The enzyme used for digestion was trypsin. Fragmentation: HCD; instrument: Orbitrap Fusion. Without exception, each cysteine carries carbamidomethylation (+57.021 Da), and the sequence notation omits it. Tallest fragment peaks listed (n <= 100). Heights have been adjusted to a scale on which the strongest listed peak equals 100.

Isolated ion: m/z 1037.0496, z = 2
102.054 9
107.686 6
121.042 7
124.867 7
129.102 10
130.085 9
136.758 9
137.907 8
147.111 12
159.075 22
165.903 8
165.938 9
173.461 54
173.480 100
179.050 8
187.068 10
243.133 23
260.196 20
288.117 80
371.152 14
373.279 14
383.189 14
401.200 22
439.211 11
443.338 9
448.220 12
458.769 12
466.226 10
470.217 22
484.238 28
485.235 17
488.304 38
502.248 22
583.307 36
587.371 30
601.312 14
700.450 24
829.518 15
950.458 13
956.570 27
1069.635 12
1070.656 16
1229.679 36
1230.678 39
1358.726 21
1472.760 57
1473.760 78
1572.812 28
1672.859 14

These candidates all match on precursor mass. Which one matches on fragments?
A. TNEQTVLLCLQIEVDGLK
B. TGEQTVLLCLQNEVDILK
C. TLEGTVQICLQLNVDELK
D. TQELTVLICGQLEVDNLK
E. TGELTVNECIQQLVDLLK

Final answer: E, TGELTVNECIQQLVDLLK. b and y ions that find a matching peak: 2 for A, 7 for B, 6 for C, 2 for D and 15 for E.

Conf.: 99%
Labelled peaks:
* 102.05 = imm E
* 129.10 = y1-H2O
* 130.09 = y1-NH3
* 147.11 = y1
* 159.08 = b2
* 187.07 = int(GE)
* 243.13 = int(EL)
* 260.20 = y2
* 288.12 = b3
* 373.28 = y3
* 383.19 = b4-H2O
* 401.20 = b4
* 484.24 = b5-H2O
* 488.30 = y4
* 502.25 = b5
* 583.31 = b6-H2O
* 587.37 = y5
* 601.31 = b6
* 700.45 = y6
* 956.57 = y8
* 1229.68 = y10
* 1230.68 = y10 13C
* 1358.73 = y11
* 1472.76 = y12
* 1473.76 = y12 13C
* 1672.86 = y14